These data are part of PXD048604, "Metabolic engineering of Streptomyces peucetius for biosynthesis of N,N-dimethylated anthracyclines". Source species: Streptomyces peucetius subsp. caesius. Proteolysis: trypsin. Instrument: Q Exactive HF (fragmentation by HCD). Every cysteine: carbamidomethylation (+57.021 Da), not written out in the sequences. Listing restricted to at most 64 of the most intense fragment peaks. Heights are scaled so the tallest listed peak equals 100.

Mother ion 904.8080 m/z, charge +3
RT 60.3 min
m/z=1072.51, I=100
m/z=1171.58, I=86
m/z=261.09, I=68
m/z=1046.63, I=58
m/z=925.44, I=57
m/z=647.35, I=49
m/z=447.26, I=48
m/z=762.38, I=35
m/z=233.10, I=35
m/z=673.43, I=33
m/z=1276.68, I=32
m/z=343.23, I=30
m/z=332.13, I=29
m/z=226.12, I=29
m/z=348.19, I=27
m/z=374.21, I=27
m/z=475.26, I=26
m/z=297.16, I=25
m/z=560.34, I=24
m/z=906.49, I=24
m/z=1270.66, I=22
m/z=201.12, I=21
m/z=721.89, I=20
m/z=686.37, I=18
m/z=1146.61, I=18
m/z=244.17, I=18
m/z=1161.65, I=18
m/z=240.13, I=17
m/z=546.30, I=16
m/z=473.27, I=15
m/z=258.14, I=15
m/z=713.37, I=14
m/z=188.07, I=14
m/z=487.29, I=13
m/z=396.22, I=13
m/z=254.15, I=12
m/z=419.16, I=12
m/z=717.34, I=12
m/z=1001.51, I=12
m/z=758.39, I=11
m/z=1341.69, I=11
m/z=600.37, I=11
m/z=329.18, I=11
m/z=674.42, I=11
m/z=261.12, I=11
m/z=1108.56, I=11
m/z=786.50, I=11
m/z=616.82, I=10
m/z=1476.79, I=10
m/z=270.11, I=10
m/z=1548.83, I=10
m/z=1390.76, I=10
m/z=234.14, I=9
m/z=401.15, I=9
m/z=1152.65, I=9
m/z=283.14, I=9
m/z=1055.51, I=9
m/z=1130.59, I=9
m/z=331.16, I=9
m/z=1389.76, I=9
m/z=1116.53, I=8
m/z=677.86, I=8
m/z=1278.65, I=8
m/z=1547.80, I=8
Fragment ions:
y3 +AQR 374.21
y4 +T 475.26
y5 +A 546.30
y6 +T 647.35
y7 +D 762.38
y8 +Y 925.44
y9 +F 1072.51
y10 +V 1171.58
y11 +V 1270.66
y12 +A 1341.69
b2 +IS 201.12
b3 +G 258.14
b11 1146.61
b14++ +PGA 686.37
b15++ +A 721.89
b3-H2O 240.13
b14-NH3++ 677.86
b15-NH3++ 713.37
internal PGA 226.12
internal PGAA 297.16
internal SGIA 329.18
internal PGAAV 396.22
Top candidate: ISGIADFKVTNPGAAVVFYDTATAQR
Assignment confidence: near certain
Competing matches: none
Chemical formula: C122H190N32O38; Error: +3.8 ppm; Backbone bonds with an ion: 13 of 25; Precursor neutral mass: 2711.402 Da
Probable co-eluting peptide: MEASLDDPYILIVNSK (2+), giving y2 234.14, b2 261.09, b3 332.13, y3 348.19, b4 419.16, y4 447.26, y5 560.34, y7 786.50, y9 1046.63, y10 1161.65, y11 1276.68, y12 1389.76, y13 1476.79